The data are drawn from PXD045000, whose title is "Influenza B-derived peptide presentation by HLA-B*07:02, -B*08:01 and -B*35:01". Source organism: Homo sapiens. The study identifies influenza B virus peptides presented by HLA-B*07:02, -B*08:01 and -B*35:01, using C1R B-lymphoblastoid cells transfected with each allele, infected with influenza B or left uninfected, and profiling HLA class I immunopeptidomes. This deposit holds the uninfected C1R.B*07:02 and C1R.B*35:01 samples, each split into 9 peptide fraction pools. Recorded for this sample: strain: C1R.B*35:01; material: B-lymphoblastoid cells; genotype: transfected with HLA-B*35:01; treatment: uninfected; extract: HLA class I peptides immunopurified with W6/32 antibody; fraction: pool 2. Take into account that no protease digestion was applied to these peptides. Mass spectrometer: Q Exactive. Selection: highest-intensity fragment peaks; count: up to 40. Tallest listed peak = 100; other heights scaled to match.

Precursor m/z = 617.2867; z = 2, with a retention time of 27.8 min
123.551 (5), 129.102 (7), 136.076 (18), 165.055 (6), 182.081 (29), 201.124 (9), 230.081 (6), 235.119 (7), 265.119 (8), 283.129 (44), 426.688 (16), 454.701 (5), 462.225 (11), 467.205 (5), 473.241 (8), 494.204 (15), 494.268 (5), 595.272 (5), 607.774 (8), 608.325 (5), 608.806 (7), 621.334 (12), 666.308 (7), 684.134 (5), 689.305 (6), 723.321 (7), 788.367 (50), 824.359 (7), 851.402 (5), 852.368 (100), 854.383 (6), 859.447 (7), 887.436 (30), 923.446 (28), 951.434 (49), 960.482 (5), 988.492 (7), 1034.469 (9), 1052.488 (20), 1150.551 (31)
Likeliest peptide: YM(ox)RQAGEVTY
Probability correct: 0.99
Runners-up: none
Modifications: oxidation on M2; Bonds covered: 8 of 9; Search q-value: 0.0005; Protein match: Serine/arginine-rich splicing factor 4 (SRSF4, Q08170); Taxon: Homo sapiens; Measured neutral mass: 1232.559 Da; Order not fixed by the main ion series: Y1-M2
Assigned peaks:
136.076	Y immonium
182.081	y1
201.124	int VT
265.119	y2-H2O
283.129	y2
426.688	b7 2+
462.225	y8 2+
467.205	b3
595.272	b4
666.308	b5
723.321	b6
788.367	b7-CH4SO
852.368	b7
887.436	b8-CH4SO
923.446	y8
951.434	b8
988.492	b9-CH4SO
1034.469	b9-H2O
1052.488	b9